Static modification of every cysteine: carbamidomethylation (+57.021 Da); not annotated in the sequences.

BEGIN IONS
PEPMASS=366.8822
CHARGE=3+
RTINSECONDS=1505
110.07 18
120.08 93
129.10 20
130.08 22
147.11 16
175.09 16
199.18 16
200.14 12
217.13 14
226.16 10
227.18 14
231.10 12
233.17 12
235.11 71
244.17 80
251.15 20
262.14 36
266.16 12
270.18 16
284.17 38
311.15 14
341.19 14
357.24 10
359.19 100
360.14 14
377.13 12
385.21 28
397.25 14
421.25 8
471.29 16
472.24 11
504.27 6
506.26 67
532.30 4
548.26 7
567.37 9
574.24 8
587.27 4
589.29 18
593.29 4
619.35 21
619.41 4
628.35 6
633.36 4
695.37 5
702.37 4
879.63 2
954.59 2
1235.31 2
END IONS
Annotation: {"y1": 147.11, "y2": 244.17, "y3": 359.19, "y5": 589.29, "b2": 226.16, "y1-NH3": 130.08, "y3-H2O": 341.19}
ID: KPRKTEDPK, probability 99%
Calculated mass: 1097.6193 Da | Organism: Oryctolagus cuniculus | Order not shown by the fragments: K1-P2, R3-K4, T5-E6

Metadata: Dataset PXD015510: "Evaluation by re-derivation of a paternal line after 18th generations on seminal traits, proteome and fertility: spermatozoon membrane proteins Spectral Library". Species sampled: Oryctolagus cuniculus cuniculus. Recorded for this sample: strain: paternal line R; material: spermatozoa. Digestion enzyme: trypsin. Spectra from TripleTOF 5600.